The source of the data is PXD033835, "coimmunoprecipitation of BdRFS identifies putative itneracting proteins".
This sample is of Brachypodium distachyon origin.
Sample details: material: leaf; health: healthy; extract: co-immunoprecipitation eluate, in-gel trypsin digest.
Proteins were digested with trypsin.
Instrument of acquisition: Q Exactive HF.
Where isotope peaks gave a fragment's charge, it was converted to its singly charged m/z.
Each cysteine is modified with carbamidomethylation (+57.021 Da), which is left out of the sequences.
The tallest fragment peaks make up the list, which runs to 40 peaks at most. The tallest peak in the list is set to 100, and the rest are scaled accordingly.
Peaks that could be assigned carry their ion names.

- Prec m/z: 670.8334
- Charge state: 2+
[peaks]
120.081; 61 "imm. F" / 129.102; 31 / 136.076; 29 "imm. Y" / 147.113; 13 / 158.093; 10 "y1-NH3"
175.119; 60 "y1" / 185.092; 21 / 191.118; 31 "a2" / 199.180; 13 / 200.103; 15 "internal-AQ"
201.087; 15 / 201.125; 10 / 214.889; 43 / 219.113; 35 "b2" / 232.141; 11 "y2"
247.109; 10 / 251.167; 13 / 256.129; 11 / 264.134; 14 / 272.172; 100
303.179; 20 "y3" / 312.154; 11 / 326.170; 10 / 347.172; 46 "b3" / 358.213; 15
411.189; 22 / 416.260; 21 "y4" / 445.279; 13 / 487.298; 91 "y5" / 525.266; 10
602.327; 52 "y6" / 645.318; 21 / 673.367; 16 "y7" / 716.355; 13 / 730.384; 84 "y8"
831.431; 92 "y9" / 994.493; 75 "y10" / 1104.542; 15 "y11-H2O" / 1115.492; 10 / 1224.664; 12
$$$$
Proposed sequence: FAQYTGAN[Deamidated]AIAGR (confidence 0.99)
Modified residues: deamidation on N8
Chemical formula: C59H89N17O19
Share of listed intensity explained: 64%
Bonds covered: 11 of 12